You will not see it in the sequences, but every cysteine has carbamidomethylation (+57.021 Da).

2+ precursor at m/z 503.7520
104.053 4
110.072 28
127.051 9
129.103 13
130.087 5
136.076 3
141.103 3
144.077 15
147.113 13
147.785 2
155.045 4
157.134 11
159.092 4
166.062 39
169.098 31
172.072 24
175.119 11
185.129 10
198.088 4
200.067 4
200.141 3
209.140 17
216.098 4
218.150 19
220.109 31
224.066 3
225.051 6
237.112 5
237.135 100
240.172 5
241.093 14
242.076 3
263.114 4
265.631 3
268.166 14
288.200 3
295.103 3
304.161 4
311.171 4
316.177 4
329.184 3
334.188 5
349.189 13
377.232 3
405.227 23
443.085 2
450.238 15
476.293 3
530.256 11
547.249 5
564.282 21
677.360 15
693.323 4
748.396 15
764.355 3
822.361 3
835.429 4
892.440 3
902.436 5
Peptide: NGSALNTMAK [very high]
PTMs: none | Molecular formula: C40H71N13O15S | Mass error: -1.9 ppm | Bonds covered: 9 of 9 | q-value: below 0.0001 | Organism: Neurospora crassa | Order not fixed by the main ion series: none
Assigned peaks:
104.053 4 imm(M)
110.072 28 n/a
127.051 9 n/a
129.103 13 y1-H2O
130.087 5 y1-NH3
136.076 3 n/a
141.103 3 n/a
144.077 15 a2
147.113 13 y1
147.785 2 n/a
155.045 4 b2-NH3
157.134 11 n/a
159.092 4 n/a
166.062 39 n/a
169.098 31 n/a
172.072 24 b2
175.119 11 n/a
185.129 10 n/a
198.088 4 GSA-H2O internal
200.067 4 n/a
200.141 3 y2-H2O
209.140 17 n/a
216.098 4 GSA internal
218.150 19 y2
220.109 31 n/a
224.066 3 n/a
225.051 6 n/a
237.112 5 n/a
237.135 100 n/a
240.172 5 n/a
241.093 14 b3-H2O
242.076 3 b3-NH3
263.114 4 n/a
265.631 3 n/a
268.166 14 n/a
288.200 3 n/a
295.103 3 n/a
304.161 4 n/a
311.171 4 LNT-H2O internal
316.177 4 n/a
329.184 3 LNT internal
334.188 5 n/a
349.189 13 y3
377.232 3 n/a
405.227 23 n/a
443.085 2 n/a
450.238 15 y4
476.293 3 n/a
530.256 11 n/a
547.249 5 y5-NH3
564.282 21 y5
677.360 15 y6
693.323 4 n/a
748.396 15 y7
764.355 3 n/a
822.361 3 n/a
835.429 4 y8
892.440 3 y9
902.436 5 n/a

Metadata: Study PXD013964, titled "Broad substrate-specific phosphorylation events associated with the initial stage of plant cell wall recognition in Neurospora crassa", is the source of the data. The specimen is from Neurospora crassa. The sample: strain: FGSC 2489; genotype: wild type; medium: Vogel's salts, pre-grown on 2% sucrose; treatment: D-galacturonic acid + L-rhamnose; dose: 1 mM each; time: 2 minute. The sample was digested using trypsin. Instrument | Q Exactive.